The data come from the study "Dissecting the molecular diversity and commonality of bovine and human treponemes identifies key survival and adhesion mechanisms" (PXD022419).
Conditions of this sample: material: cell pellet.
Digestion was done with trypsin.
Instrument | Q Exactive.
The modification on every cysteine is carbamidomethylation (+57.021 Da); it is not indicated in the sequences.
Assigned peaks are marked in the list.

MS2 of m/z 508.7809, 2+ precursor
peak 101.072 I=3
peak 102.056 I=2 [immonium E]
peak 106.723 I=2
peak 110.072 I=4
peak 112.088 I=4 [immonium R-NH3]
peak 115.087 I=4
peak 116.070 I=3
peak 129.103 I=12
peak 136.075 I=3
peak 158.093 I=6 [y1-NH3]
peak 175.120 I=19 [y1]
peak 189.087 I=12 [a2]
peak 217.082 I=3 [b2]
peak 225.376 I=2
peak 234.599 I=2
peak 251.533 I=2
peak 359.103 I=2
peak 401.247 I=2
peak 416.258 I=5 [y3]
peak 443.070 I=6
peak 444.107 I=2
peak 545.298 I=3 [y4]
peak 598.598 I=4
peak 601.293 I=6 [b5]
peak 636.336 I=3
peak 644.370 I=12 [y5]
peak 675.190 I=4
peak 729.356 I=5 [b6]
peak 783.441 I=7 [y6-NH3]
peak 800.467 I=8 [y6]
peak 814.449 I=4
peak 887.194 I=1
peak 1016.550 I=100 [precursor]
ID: SERVEQLR
Certainty: 0.99
Also possible: none close
PTMs: none
Formula: C41H73N15O15
Calculated monoisotopic mass: 1015.5411 Da
Mass error: +6.1 ppm
Matched intensity: 75%
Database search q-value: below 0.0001
Observed mass: 1015.547 Da
Residues whose order the peaks leave open: S1-E2